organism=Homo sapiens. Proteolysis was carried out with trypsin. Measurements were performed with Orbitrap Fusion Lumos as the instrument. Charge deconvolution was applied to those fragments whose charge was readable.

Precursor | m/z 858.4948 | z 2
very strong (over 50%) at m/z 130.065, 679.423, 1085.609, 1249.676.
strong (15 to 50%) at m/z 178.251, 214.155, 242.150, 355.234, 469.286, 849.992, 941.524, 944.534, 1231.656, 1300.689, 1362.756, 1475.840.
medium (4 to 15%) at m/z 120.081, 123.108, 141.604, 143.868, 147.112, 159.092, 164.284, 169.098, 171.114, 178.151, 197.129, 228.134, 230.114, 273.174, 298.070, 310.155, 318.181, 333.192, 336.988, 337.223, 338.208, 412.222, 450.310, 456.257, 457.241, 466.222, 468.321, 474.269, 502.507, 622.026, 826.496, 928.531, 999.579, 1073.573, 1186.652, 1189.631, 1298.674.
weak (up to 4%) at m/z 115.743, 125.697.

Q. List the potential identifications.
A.
1. QILLYSATFPLSVQK[Label:13C(6)15N(2)] - very strong, 99%

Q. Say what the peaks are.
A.
* 120.081 = imm F
* 214.155 = a2
* 242.150 = b2
* 337.223 = b3-H2O
* 338.208 = b3-NH3
* 355.234 = b3
* 450.310 = b4-H2O
* 468.321 = b4
* 469.286 = y4
* 679.423 = y6
* 826.496 = y7
* 1085.609 = y10
* 1231.656 = y11-NH3

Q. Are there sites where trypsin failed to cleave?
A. No missed sites.

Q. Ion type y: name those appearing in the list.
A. y4, y6, y7 and y10.